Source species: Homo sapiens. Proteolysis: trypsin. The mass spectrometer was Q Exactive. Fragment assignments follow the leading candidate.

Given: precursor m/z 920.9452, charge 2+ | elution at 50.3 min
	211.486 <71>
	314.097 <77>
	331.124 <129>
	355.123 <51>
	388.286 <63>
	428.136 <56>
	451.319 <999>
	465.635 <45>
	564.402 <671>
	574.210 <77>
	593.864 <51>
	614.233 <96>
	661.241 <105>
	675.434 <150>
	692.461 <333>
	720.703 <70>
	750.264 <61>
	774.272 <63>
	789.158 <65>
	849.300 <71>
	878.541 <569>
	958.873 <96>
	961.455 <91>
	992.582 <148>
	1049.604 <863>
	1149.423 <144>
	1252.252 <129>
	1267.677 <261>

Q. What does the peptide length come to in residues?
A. The peptide has 13 residues.

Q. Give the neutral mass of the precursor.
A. 1839.876 Da, found by subtracting 1.00728 from the m/z and multiplying the difference by 2.

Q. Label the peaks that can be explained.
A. {"451.319": "y1", "1049.604": "y6", "564.402": "y2", "878.541": "y4", "692.461": "y3", "1267.677": "y8", "675.434": "y3-NH3", "992.582": "y5", "1149.423": "b10", "331.124": "b3", "661.241": "b6", "314.097": "b3-NH3", "574.210": "b5", "849.300": "b8", "774.272": "b7-H2O", "428.136": "b4-H2O"}

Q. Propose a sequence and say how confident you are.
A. SNEDQSMGNWQIK(+304.21)
Match probability: 99%

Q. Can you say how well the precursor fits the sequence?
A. theoretical_mz=920.9446; error=+0.7 ppm.